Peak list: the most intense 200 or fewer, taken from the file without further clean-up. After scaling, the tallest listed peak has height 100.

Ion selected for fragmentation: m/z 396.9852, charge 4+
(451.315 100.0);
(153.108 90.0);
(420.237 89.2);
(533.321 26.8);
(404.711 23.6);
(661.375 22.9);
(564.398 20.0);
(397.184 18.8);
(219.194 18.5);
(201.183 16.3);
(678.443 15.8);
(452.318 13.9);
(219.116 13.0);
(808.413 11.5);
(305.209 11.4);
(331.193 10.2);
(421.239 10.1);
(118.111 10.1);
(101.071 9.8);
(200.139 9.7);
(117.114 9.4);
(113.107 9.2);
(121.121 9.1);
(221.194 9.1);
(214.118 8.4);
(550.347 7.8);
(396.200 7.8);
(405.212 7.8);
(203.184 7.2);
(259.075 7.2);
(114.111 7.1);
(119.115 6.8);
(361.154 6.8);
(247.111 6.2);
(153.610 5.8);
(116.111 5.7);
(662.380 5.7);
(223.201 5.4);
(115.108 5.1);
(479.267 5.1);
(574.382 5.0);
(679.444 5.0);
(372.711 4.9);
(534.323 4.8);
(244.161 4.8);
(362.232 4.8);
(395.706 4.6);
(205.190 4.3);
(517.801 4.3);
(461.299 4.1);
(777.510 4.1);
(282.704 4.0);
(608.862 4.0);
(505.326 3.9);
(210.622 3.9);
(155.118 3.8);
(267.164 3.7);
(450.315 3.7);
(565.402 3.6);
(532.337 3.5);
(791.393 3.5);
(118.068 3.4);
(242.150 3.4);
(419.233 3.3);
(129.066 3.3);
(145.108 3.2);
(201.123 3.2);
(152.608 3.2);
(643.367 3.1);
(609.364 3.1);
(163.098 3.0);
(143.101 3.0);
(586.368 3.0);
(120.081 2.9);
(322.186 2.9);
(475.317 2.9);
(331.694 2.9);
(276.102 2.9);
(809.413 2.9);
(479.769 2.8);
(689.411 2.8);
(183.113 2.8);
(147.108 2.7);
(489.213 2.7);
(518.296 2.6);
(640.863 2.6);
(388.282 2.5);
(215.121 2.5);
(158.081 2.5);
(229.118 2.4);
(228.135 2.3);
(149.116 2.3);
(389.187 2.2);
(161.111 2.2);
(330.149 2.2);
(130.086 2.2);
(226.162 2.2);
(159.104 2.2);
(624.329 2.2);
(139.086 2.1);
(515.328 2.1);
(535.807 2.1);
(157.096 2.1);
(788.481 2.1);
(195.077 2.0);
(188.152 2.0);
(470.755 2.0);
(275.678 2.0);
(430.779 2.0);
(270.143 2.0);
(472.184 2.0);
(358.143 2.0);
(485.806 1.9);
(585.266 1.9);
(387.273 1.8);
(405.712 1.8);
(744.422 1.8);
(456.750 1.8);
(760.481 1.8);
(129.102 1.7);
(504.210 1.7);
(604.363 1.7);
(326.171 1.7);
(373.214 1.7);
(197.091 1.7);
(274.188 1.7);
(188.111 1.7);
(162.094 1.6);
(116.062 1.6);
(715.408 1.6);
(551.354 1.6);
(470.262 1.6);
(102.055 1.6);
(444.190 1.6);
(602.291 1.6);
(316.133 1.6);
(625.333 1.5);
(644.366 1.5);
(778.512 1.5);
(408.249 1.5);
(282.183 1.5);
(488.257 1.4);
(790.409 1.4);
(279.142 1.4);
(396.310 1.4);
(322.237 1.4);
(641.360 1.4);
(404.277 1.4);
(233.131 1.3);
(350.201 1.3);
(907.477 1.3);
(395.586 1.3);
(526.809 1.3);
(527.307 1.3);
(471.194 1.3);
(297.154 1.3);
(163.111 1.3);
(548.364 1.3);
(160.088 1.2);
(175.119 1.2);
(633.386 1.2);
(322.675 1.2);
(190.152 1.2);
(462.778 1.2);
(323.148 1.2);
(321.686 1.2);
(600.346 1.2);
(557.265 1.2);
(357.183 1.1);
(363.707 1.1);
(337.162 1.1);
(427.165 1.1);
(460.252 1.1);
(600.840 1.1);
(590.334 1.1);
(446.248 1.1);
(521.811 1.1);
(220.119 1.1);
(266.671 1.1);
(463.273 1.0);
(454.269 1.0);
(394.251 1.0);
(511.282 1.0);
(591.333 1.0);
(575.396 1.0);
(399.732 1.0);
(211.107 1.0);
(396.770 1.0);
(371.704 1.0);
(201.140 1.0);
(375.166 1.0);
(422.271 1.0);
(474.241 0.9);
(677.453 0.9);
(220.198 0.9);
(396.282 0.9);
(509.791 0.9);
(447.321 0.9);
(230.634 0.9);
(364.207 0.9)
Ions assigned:
imm Q: 101.07
reporter ion: 113.11
reporter ion: 114.11
reporter ion: 115.11
reporter ion: 116.11
reporter ion: 117.11
reporter ion: 118.11
reporter ion: 119.12
reporter ion: 121.12
internal-NI-CO: 200.14
internal-NI-CO isotope: 201.14
internal-VN: 214.12
internal-VN isotope: 215.12
internal-M(ox)V-CO: 219.12
internal-M(ox)V-CO isotope: 220.12
y1++: 226.16
internal-NI: 228.14
internal-LQ: 242.15
internal-M(ox)V: 247.11
y2-NH3++: 274.19
internal-QM(ox): 276.10
y2++: 282.70
cleaved tag: 305.21
internal-M(ox)VN: 361.15
internal-QM(ox)V: 375.17
b1: 420.24
b1 isotope: 421.24
y5-CH4SO++: 430.78
y1: 451.32
y1 isotope: 452.32
y5-NH3++: 454.27
y5++: 462.78
internal-QM(ox)VN: 489.21
a2: 505.33
y6-NH3++: 518.30
y6++: 526.81
y6++ isotope: 527.31
b2: 533.32
b2 isotope: 534.32
y2: 564.40
y2 isotope: 565.40
a3: 633.39
b3-H2O: 643.37
b3-H2O isotope: 644.37
b3: 661.38
b3 isotope: 662.38
y3: 678.44
y3 isotope: 679.44
y4-NH3: 760.48
y4: 777.51
y4 isotope: 778.51
b4-H2O: 790.41
b4-NH3: 791.39
b4: 808.41
b4 isotope: 809.41
b5: 907.48
Suggested sequence: (itraq8)-DLQM(ox)VNIK(itraq8)
Confidence: 0.99
Elemental formula: C55[13C]14H121N17[15N]2O20S
Mass error: -3.1 ppm
Share of listed intensity explained: 51%
Backbone bonds with an ion: 7 of 7
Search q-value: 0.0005
Neutral mass: 1583.912 Da
Order taken from the database: none

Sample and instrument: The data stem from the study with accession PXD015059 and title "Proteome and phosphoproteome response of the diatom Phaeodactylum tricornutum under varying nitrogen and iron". Taxonomy: Phaeodactylum tricornutum. Conditions of this sample: material: cells. The protease here was trypsin. Mass spectrometer used: LTQ Orbitrap Velos.